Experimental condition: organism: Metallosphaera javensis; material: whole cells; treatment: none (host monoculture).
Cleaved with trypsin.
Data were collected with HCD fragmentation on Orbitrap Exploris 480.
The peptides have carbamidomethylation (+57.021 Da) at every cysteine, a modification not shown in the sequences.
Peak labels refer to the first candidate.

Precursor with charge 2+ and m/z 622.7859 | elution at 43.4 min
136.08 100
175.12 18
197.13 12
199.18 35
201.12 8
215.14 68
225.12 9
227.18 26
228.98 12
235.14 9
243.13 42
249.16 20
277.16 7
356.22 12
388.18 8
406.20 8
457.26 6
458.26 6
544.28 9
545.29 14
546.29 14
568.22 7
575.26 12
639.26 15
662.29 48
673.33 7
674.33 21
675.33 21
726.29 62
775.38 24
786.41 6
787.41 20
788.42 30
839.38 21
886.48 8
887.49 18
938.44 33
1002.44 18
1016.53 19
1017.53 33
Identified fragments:
175.12,y1 +R
568.22,y4 +MM(ox)D
639.26,y5 +A
726.29,y6 +S
839.38,y7 +L
1002.44,y8 +Y
243.13,b2 +EI
406.20,b3 +Y
575.26,y5-CH4SO
662.29,y6-CH4SO
775.38,y7-CH4SO
938.44,y8-CH4SO
225.12,b2-H2O
388.18,b3-H2O
215.14,a2
201.12,internal LS
249.16,internal IY-CO
277.16,internal IY
136.08,immonium Y
Ranking:
* EIYLSAMM(ox)DR: uncertain
* EIYLSAM(ox)MDR: uncertain
The doubt is over which residue is modified.
Precursor neutral mass: 1243.557 Da